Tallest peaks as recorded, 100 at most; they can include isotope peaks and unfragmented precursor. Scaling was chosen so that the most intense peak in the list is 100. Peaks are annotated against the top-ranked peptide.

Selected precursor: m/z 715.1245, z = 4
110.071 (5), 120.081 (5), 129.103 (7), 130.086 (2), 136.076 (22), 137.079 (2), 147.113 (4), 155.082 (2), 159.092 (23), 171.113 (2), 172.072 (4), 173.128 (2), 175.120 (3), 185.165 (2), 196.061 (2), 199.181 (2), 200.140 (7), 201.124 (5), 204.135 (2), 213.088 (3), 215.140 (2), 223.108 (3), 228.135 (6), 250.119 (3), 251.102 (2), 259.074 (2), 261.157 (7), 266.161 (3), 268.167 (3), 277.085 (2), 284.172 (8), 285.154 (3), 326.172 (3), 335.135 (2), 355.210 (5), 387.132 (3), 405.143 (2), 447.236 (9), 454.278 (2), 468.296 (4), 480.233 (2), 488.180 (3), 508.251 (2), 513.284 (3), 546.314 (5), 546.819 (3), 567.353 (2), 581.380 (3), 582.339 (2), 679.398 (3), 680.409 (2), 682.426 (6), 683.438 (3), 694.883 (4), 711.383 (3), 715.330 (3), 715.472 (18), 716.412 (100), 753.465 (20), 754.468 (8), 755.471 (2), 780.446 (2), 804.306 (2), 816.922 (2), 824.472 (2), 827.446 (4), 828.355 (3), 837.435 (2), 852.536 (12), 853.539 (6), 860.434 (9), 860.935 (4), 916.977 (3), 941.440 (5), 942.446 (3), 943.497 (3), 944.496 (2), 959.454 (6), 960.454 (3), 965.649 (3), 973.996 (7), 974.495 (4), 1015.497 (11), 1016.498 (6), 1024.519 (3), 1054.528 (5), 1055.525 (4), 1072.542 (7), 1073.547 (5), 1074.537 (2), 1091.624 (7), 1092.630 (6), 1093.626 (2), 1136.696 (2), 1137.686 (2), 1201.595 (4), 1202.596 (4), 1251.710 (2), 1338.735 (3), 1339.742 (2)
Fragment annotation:
  147.113 y1
  284.172 y2
  355.210 y3
  468.296 y4
  581.380 y5
  682.426 y6
  753.465 y7
  852.536 y8
  1136.696 y11
  1251.710 y12
  1338.735 y13
  277.085 b2
  405.143 b3
  959.454 b8
  480.233 b8(2+)
  1072.542 b9
  129.103 y1-H2O
  130.086 y1-NH3
  266.161 y2-H2O
  213.088 b2-CH4SO
  259.074 b2-H2O
  387.132 b3-H2O
  488.180 b4-H2O
  828.355 b7-H2O
  941.440 b8-H2O
  1054.528 b9-H2O
  326.172 internal PDL
  335.135 internal GNY
  110.071 imm H
  136.076 imm Y
  137.079 imm Y M+1
  754.468 y7 M+1
  755.471 y7 M+2
  853.539 y8 M+1
  942.446 b8-H2O M+1
  960.454 b8 M+1
  1055.525 b9-H2O M+1
  1073.547 b9 M+1
  1339.742 y13 M+1
Peptide: EM[+15.9949]QTKPDLIIGNYSDGNLVATLLAHK
Confidence: 0.99
PTMs: oxidation on M2
Mass error: -0.1 ppm
Share of listed intensity explained: 36%
Precursor neutral mass: 2856.469 Da
Likely also present: YSSEATLADLPGLIEGAHLGK, 3+, precursor 714.71. Ions: y2 204.135, b2 251.102, y4 454.278, y6 582.339, y7 711.383, y11 1091.624

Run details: The sample was sourced from Triticum aestivum. GFP-tagged wheat proteins TaRACK1B, TaSGT1 and TaHSP90 were transiently expressed in wheat protoplasts and immunoprecipitated to identify their co-purifying interacting proteins by LC-MS/MS. Each run holds the pull-down of one bait protein. Recorded for this sample: material: protoplasts; genotype: transient expression of TaSGT1-GFP; treatment: bait TaSGT1-GFP; time: 16 h after transfection; extract: immunoprecipitation eluate. Proteins were subjected to digestion with trypsin. Fragmentation was carried out by HCD.